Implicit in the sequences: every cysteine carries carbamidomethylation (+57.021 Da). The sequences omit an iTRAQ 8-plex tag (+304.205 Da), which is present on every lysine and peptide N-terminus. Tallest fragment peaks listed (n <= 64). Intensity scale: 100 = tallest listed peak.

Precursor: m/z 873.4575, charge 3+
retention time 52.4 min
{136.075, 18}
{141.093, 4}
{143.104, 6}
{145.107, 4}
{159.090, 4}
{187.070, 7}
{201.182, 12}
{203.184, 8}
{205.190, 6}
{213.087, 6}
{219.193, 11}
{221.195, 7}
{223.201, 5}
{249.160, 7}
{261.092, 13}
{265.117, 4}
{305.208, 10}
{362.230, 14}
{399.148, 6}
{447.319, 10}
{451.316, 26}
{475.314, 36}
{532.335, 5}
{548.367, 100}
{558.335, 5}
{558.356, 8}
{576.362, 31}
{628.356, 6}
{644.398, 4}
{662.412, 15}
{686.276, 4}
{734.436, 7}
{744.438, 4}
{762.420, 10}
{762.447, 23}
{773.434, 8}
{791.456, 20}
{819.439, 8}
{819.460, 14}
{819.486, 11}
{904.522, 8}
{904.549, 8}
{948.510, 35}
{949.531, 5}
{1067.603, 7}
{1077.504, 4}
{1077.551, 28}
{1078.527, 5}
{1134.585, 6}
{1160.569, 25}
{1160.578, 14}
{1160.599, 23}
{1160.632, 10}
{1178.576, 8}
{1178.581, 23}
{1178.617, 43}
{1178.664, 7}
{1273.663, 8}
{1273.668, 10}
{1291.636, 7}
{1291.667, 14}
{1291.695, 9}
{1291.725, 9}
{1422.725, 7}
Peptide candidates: {"GITWGEETLMEYLENPK": 0.99}
Mods: only the fixed ones
Precursor error: -2.0 ppm
Share of listed intensity explained: 64%
Bond coverage: 16 of 16
Order taken from the database: none
Assignments:
{136.075, 18} = Imm-Y
{141.093, 4} = ?
{143.104, 6} = ?
{145.107, 4} = ?
{159.090, 4} = Imm-W
{187.070, 7} = int(GE)
{201.182, 12} = ?
{203.184, 8} = ?
{205.190, 6} = ?
{213.087, 6} = ?
{219.193, 11} = ?
{221.195, 7} = ?
{223.201, 5} = ?
{249.160, 7} = ?
{261.092, 13} = int(ME)
{265.117, 4} = ?
{305.208, 10} = ?
{362.230, 14} = b1
{399.148, 6} = ?
{447.319, 10} = a2
{451.316, 26} = y1
{475.314, 36} = b2
{532.335, 5} = ?
{548.367, 100} = y2
{558.335, 5} = ?
{558.356, 8} = b3-H2O
{576.362, 31} = b3
{628.356, 6} = ?
{644.398, 4} = y3-H2O
{662.412, 15} = y3
{686.276, 4} = ?
{734.436, 7} = ?
{744.438, 4} = b4-H2O
{762.420, 10} = y10-H2O^2
{762.447, 23} = b4
{773.434, 8} = y4-H2O
{791.456, 20} = y4
{819.439, 8} = ?
{819.460, 14} = b5
{819.486, 11} = ?
{904.522, 8} = ?
{904.549, 8} = y5
{948.510, 35} = b6
{949.531, 5} = ?
{1067.603, 7} = y6
{1077.504, 4} = ?
{1077.551, 28} = b7
{1078.527, 5} = ?
{1134.585, 6} = ?
{1160.569, 25} = ?
{1160.578, 14} = ?
{1160.599, 23} = b8-H2O
{1160.632, 10} = ?
{1178.576, 8} = ?
{1178.581, 23} = ?
{1178.617, 43} = b8
{1178.664, 7} = ?
{1273.663, 8} = ?
{1273.668, 10} = b9-H2O
{1291.636, 7} = ?
{1291.667, 14} = ?
{1291.695, 9} = b9
{1291.725, 9} = ?
{1422.725, 7} = b10

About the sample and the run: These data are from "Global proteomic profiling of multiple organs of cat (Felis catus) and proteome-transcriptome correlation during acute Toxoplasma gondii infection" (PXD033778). The sample comes from Felis catus. Sample conditions: time: 7 days post-infection. The peptides result from digestion with trypsin. Data were collected on TripleTOF 5600.